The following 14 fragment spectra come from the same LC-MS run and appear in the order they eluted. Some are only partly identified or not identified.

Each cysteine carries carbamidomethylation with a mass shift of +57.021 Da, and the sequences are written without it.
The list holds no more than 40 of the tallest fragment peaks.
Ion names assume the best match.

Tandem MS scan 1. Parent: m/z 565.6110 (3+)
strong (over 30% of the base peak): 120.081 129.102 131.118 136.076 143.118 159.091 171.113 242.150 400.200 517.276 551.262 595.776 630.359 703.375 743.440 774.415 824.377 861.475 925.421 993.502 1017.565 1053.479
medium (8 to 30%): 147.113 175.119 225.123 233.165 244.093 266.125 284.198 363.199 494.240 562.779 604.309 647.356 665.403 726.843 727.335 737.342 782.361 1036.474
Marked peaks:
136.08 Imm-Y
159.09 Imm-W
175.12 y1
225.12 b2-NH3
242.15 b2
363.20 y3
400.20 YVH internal
494.24 y4
551.26 y5
595.78 y10^2+
726.84 y12^2+
737.34 y6
782.36 y13-NH3^2+
824.38 y7
925.42 y8
1053.48 y9
Best candidate: LQYVHQTSWGMSTR picked at isotope +1, probability 99%
Explained intensity: 40%
From protein: Proline--tRNA ligase (proS, B0MEL1)
Location: 255-268

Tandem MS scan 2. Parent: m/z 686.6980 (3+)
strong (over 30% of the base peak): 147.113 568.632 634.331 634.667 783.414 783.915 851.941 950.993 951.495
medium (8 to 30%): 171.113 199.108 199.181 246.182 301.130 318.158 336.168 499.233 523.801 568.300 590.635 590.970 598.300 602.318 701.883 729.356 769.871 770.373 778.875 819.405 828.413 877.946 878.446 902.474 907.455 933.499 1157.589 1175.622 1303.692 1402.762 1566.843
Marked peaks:
147.11 y1
246.18 y2
318.16 PTH-H2O internal
336.17 PTH internal
499.23 PTHY internal
523.80 y9^2+
598.30 PTHYV internal
634.33 y16^3+
634.67 y16^3+ iso1
701.88 y12^2+
783.41 y13^2+
783.92 y13^2+ iso1
851.94 y14^2+
902.47 y15^2+
933.50 y8
950.99 y16^2+
951.50 y16^2+ iso1
1175.62 y10
1303.69 y11
1402.76 y12
Best candidate: GVPTHYVQELSDRETVVK picked at isotope +1, probability 99%
Explained intensity: 62%
From protein: Phosphoribosylaminoimidazole-succinocarboxamide synthase (purC, B0MBN9)
Location: 65-82

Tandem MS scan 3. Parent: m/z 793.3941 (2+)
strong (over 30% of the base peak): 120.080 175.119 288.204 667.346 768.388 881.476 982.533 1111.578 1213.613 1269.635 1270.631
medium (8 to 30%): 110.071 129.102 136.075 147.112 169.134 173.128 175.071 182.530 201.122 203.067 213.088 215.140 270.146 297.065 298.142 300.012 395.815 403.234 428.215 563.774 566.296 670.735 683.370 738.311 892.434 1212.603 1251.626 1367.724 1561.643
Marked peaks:
136.08 Imm-Y
173.13 SI-CO internal
175.07 a2
175.12 y1
201.12 SI internal
203.07 b2
215.14 TL internal
288.20 y2
298.14 b3-H2O
403.23 y3
566.30 y4
667.35 y5
768.39 y6
881.48 y7
982.53 y8
1111.58 y9
1212.60 y10
1213.61 y10 iso1
1251.63 y11-H2O
1269.64 y11
1270.63 y11 iso1
Best candidate: DSIGTETLTTYDLR picked at isotope +1, probability 99%
Explained intensity: 73%
From protein: S-ribosylhomocysteine lyase (luxS, B0MJ67)
Location: 29-42

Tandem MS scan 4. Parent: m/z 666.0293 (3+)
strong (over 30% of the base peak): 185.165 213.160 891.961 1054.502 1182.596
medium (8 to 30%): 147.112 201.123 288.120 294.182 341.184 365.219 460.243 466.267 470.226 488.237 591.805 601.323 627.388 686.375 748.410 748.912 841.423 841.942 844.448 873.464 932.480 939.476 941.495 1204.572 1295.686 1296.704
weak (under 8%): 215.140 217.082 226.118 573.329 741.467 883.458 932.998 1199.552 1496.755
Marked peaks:
147.11 y1
185.17 a2
201.12 VT internal
213.16 b2
215.14 IT internal
217.08 ES internal
288.12 TGE internal
294.18 y2
365.22 y3
466.27 y4
591.81 y11^2+
748.41 y14^2+
748.91 y14^2+ iso1
883.46 y17-NH3^2+
891.96 y17^2+
932.48 y18-H2O^2+
939.48 y9
941.50 y18^2+
1054.50 y10
1182.60 y11
1295.69 y12
Best candidate: IVTGESLIKDSSGEITAFK picked at isotope +1, probability 99%
Explained intensity: 74%
From protein: Mannosyl-glycoprotein endo-beta-N-acetylglucosaminidase (ANACAC_00137, B0M9G9)
Location: 247-265

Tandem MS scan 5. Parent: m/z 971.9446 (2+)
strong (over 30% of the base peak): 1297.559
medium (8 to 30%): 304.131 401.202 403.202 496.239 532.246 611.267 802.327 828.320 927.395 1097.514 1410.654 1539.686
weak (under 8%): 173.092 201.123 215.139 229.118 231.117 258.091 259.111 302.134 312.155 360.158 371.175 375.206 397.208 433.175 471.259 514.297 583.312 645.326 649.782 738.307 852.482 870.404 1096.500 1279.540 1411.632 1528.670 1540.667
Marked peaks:
173.09 b2
201.12 VE-CO internal
229.12 VE internal
231.12 MV internal
258.09 PC internal
304.13 b3
360.16 MVE internal
371.18 IPC internal
375.21 a4
403.20 b4
496.24 y4
532.25 b5
611.27 y5
645.33 b6
828.32 y7
927.40 y8
1279.54 y11-H2O
1297.56 y11
1410.65 y12
1539.69 y13
Best candidate: TAMVEIPCIVGCN(+0.98)GYEK picked at isotope +1, probability 75%

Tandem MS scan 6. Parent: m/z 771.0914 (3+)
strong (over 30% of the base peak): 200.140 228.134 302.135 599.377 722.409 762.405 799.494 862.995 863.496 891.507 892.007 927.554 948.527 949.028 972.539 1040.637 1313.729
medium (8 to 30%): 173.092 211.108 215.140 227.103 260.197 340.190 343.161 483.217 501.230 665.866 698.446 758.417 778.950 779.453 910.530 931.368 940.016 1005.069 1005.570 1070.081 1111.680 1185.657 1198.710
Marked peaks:
173.09 b2
302.14 b3
665.87 y13^2+
722.41 y14^2+
778.95 y15^2+
779.45 y15^2+ iso1
863.00 y17^2+
863.50 y17^2+ iso1
891.51 y18^2+
892.01 y18^2+ iso1
940.02 y19-NH3^2+
948.53 y19^2+
949.03 y19^2+ iso1
1005.07 y20^2+
1005.57 y20^2+ iso1
Best candidate: TAEINGPAIIGAGTEVRPGAFIR picked at isotope +1, probability 75%; or TAEIN(+0.98)GPAIIGAGTEVRPGAFIR, probability 10%
Deamidation and a 13C precursor both add about 1 Da.
From protein: Bacterial transferase hexapeptide repeat protein (ANACAC_01363, B0MCS1)
Location: 69-91

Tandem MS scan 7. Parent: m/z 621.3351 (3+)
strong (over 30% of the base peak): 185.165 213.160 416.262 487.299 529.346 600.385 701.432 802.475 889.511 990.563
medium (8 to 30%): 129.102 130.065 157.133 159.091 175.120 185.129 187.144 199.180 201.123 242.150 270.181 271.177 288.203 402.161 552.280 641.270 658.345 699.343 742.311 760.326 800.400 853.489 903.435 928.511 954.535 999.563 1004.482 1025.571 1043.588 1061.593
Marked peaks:
157.13 LA-CO internal
159.09 Imm-W
175.12 y1
185.13 LA internal
185.17 a2
213.16 b2
242.15 LAG internal
270.18 b3
271.18 y2-NH3
288.20 y2
416.26 y4
487.30 y5
600.39 y6
701.43 y7
800.40 b8
802.48 y8
889.51 y9
990.56 y10
1043.59 y11-H2O
1061.59 y11
Best candidate: VLGGADTWATSTTLAGAIR picked at isotope +1, probability 99%
Explained intensity: 68%
From protein: Electron transfer flavoprotein small subunit (ANACAC_00252, B0M9N0)
Location: 88-106

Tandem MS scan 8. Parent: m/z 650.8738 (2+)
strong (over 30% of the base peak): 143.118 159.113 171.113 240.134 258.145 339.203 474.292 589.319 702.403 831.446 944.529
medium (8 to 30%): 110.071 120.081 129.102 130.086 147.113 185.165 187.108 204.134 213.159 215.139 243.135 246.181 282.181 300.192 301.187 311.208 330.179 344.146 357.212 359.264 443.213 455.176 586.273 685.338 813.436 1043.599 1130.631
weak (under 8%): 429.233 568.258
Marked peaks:
129.10 y1-H2O
130.09 y1-NH3
143.12 a2
147.11 y1
159.11 SV-CO internal
171.11 b2
185.17 VL-CO internal
187.11 SV internal
213.16 VL internal
215.14 LE-CO internal
240.13 b3-H2O
243.14 LE internal
246.18 y2
258.15 b3
282.18 LSV-H2O internal
300.19 LSV internal
339.20 b4-H2O
344.15 LN(+0.98)D internal
357.21 b4
359.26 y3
429.23 SVLE internal
443.21 N(+0.98)DLV internal
474.29 y4
589.32 y5
702.40 y6
813.44 y7-H2O
831.45 y7
944.53 y8
1043.60 y9
1130.63 y10
Best candidate: GLSVLELN(+0.98)DLVK, probability 99%
Error: +3.4 ppm
Explained intensity: 89%
From protein: Large ribosomal subunit protein bL12 (rplL, B0MHE4)
Location: 12-23

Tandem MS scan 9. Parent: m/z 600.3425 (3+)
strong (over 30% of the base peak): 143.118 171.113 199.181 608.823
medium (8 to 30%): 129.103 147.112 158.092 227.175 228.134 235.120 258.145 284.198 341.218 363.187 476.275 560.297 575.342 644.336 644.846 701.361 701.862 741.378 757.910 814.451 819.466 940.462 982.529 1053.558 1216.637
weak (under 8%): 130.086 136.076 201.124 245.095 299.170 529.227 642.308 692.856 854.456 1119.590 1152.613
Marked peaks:
129.10 y1-H2O
130.09 y1-NH3
136.08 Imm-Y
143.12 a2
147.11 y1
171.11 b2
199.18 IL-CO internal
201.12 LS internal
227.18 IL internal
228.13 IN internal
235.12 PH internal
258.15 y2-H2O
284.20 b3
299.17 INA internal
341.22 LIN internal
363.19 y3
476.28 y4
560.30 y9^2+
575.34 y5
608.82 y10^2+
642.31 PHYMI internal
644.34 y11^2+
692.86 y12-NH3^2+
701.36 y12^2+
701.86 y12^2+ iso1
741.38 PHYMIV internal
757.91 y13^2+
814.45 y14^2+
819.47 y7
982.53 y8
1119.59 y9
1216.64 y10
Best candidate: GILINAPHYMIVLSEK picked at isotope +1, probability 90%
Explained intensity: 91%
From protein: Nitroreductase family protein (ANACAC_00988, B0MBG7)
Location: 69-84

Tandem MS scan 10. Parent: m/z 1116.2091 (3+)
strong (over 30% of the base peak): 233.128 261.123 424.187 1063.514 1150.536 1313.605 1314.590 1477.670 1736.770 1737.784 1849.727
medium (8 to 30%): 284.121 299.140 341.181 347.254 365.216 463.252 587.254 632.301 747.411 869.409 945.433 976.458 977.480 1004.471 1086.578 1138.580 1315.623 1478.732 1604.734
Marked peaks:
424.19 PYY internal
463.25 y5
587.25 PYYY internal
632.30 PYNSAV internal
747.41 y8
976.46 y10
1063.51 y11
1150.54 y12
1313.61 y13
1478.73 b15-NH3
1736.77 y16
1737.78 y16 iso1
Best candidate: LTVSAPYNSAVATGYLPYYYSSDNGNLSGTAK picked at isotope +2, probability 60%

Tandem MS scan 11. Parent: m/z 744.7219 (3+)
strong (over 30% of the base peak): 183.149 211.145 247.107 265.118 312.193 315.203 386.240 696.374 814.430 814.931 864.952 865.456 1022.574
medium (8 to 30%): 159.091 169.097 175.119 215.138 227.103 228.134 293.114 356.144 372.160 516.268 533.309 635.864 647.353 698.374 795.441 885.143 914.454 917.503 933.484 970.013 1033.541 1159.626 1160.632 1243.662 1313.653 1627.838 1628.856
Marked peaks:
169.10 AP internal
183.15 PI-CO internal
211.15 PI internal
215.14 IT internal
227.10 PE internal
228.13 NL internal
265.12 a2
293.11 b2
312.19 PIT internal
315.20 y3
356.14 PEE internal
372.16 b3-H2O
386.24 y4
533.31 y5
696.37 y6
795.44 y7
814.43 y14^2+
814.93 y14^2+ iso1
864.95 y15^2+
865.46 y15^2+ iso1
914.45 b15-H2O^2+
970.01 y17^2+
1022.57 y9
1159.63 y10
1160.63 y10 iso1
1627.84 y14
Best candidate: EYPITPEELHNLVYFAPAK picked at isotope +1, probability 99%
Explained intensity: 78%
From protein: Mannitol dehydrogenase domain protein (ANACAC_00940, B0MBZ7)
Location: 261-279

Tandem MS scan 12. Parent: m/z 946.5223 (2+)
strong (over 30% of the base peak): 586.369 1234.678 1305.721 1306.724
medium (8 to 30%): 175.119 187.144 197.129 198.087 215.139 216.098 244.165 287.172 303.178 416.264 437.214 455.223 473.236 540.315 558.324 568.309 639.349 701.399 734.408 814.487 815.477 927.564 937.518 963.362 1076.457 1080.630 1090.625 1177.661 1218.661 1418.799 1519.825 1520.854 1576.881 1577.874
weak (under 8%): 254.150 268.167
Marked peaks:
175.12 y1
187.14 TI-CO internal
197.13 TI-H2O internal
198.09 b3-H2O
215.14 TI internal
216.10 b3
303.18 y2
416.26 y3
455.22 b6-H2O
473.24 b6
568.31 b7-H2O
586.37 y5
639.35 b8-H2O
701.40 y6
814.49 y7
927.56 y8
937.52 p-NH3^2+
1090.63 y9
1177.66 y10
1234.68 y11
1305.72 y12
1306.72 y12 iso1
1418.80 y13
1519.83 y14
1576.88 y15
1577.87 y15 iso1
Best candidate: ASGVGTIAGSYILDGIIQR picked at isotope +1, probability 99%
Explained intensity: 81%
From protein: Translation initiation factor IF-2 (infB, B0MD24)
Location: 707-725

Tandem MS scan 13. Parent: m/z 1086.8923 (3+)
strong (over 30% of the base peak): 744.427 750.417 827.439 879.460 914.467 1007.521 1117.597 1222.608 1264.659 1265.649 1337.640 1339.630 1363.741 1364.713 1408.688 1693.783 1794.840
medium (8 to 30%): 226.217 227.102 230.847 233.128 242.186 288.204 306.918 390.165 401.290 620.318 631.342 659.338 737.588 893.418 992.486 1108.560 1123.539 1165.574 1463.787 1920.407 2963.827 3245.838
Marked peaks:
227.10 PE internal
242.19 b2
288.20 y2
390.17 PYE internal
401.29 y3
631.34 b5
744.43 b6
750.42 y6
879.46 y7
1007.52 y8
1108.56 y9
1117.60 b9
1165.57 y10
1222.61 y11
1264.66 b10
1337.64 y12
1363.74 b11
1408.69 y13
1693.78 y16
1794.84 y17
Best candidate: LKPYELPEFFVVTGDLADGGTQEGYEIIR picked at isotope +2, probability 99%
Explained intensity: 64%
From protein: Ser/Thr phosphatase family protein (ANACAC_01421, B0MCX9)
Location: 38-66

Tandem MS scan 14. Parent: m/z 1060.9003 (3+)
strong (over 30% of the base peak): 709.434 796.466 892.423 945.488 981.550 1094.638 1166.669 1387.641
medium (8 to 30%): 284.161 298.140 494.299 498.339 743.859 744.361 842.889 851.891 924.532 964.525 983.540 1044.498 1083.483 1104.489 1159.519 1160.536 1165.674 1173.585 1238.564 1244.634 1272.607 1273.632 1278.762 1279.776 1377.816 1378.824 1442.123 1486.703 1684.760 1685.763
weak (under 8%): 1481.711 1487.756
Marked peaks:
284.16 b3
494.30 b5
498.34 y4
709.43 y6
796.47 y7
924.53 y8
964.53 y9-NH3
981.55 y9
1044.50 b10
1094.64 y10
1159.52 b11
1165.67 y11
1166.67 y11 iso1
1272.61 b12
1278.76 y12
1279.78 y12 iso1
1377.82 y13
1378.82 y13 iso1
1387.64 b13
1486.70 b14
1684.76 b16-H2O
1685.76 b16-NH3
Best candidate: SPVPIEGSNYDIDVDTVVIAIGQSPNPLIR picked at isotope +2, probability 99%
Explained intensity: 65%
From protein: Glutamate synthase (NADPH), homotetrameric (gltA, B0MGB5)
Location: 372-401

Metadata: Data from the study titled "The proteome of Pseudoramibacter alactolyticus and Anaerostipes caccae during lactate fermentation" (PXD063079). The study's record names Anaerostipes caccae and Pseudoramibacter alactolyticus. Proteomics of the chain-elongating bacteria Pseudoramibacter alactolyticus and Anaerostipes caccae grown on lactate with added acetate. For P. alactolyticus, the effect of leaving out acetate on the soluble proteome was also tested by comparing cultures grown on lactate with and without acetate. Sample conditions: material: cells; time: mid-exponential phase. The digest was prepared with trypsin. Fragment spectra were generated by HCD and measured on Q Exactive.